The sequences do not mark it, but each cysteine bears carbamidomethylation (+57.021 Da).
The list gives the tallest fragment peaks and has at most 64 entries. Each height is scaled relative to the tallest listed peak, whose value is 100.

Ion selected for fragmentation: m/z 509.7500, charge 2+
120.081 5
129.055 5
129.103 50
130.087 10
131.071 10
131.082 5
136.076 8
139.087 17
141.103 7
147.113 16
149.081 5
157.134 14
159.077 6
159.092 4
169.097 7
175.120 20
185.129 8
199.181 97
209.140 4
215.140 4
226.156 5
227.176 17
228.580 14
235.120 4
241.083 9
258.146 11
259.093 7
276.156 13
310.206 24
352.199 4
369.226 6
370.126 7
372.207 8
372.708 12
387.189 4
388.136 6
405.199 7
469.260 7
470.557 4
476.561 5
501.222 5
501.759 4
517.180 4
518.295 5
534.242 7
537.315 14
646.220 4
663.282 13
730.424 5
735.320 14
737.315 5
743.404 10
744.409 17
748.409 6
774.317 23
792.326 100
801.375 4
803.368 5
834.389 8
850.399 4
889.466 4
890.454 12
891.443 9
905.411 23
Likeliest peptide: LIEEEEEK
Assignment confidence: 0.99
Lower-ranked matches: n/a
Modifications: none
Elemental formula: C43H71N9O19
Calculated monoisotopic mass: 1017.4866 Da
Matched intensity: 55%
Observed mass: 1017.485 Da
Order not fixed by the main ion series: none
Assignments: 792.326 = y6, 199.181 = a2, 129.103 = y1-18, 774.317 = y6-18, 905.411 = y7, 227.176 = b2, 147.113 = y1, 663.282 = y5, 276.156 = y2, 258.146 = y2-18, 130.087 = y1-17, 241.083 = int(EE-18), 370.126 = int(EEE-18), 534.242 = y4, 259.093 = int(EE), 405.199 = y3, 388.136 = int(EEE), 501.222 = int(IEEE), 517.180 = int(EEEE), 387.189 = y3-18

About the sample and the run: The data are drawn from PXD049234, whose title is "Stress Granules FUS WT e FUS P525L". The sample was sourced from Homo sapiens. Experimental condition: material: stress granule immunoprecipitate; genotype: FUS wild type; treatment: anti-GFP pull-down (GFP-G3BP1); stress: sodium arsenite 0.5 mM. Enzymatic digestion was performed using trypsin. Mass spectrometer: Orbitrap Exploris 480. Fragmentation method: HCD.